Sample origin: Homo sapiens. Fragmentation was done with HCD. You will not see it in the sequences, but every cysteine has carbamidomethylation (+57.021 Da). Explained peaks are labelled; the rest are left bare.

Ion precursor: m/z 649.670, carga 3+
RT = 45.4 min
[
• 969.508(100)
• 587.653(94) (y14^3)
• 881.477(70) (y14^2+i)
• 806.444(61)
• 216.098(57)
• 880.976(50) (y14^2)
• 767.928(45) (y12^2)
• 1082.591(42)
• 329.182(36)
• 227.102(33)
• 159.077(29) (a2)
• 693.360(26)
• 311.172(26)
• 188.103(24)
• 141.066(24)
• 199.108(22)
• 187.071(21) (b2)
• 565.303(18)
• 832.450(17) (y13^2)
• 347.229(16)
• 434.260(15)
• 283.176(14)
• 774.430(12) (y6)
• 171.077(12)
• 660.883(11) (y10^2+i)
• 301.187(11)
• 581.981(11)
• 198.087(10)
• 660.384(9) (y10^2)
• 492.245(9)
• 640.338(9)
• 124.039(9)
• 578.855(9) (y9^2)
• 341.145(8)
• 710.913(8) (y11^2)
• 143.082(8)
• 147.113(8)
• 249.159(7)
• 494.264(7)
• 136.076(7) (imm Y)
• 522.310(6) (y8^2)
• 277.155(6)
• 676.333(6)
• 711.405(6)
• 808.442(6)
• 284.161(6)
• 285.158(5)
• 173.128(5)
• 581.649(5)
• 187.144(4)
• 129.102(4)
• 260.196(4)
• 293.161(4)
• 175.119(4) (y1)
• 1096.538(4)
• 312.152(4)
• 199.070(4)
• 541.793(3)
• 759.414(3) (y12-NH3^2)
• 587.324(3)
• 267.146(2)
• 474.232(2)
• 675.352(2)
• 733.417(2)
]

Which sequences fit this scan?
GEPENTYILRPVFQQR (fairly confident)